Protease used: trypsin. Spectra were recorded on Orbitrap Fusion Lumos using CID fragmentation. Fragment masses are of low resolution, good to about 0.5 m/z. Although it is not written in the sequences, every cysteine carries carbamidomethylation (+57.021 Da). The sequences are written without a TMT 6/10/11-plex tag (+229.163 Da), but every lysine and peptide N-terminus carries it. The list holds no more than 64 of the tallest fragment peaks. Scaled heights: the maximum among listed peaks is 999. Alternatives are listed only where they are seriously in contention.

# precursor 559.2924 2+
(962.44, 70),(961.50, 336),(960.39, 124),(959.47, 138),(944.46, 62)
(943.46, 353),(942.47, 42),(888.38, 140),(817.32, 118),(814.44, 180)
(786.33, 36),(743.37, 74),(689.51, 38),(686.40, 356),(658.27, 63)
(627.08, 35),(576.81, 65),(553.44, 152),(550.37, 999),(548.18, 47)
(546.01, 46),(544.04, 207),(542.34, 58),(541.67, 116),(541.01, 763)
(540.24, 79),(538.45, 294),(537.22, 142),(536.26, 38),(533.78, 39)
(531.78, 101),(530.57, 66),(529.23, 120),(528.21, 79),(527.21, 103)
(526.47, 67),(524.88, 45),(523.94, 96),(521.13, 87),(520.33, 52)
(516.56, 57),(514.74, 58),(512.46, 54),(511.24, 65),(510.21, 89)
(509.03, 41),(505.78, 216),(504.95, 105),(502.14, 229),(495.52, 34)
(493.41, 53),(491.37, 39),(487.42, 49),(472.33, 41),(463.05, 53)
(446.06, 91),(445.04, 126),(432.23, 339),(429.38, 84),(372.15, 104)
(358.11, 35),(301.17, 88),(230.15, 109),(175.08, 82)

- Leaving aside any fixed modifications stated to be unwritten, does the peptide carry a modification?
  Modifications to report: none.

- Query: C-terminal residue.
  Arginine, R.

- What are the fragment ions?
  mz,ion
175.08,y1 +R
432.23,y4 +GAE
817.32,y8
301.17,b1 +A
429.38,b3 +GA
686.40,b5 +QE
814.44,b7 +GA
943.46,b8 +E
540.24,b4-NH3
550.37,parent-H2O(2+)
944.46,b8 isotope

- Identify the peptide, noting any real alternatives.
  AGAQEGAER (firm, 98%)

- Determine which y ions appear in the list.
  y1, y4 and y8.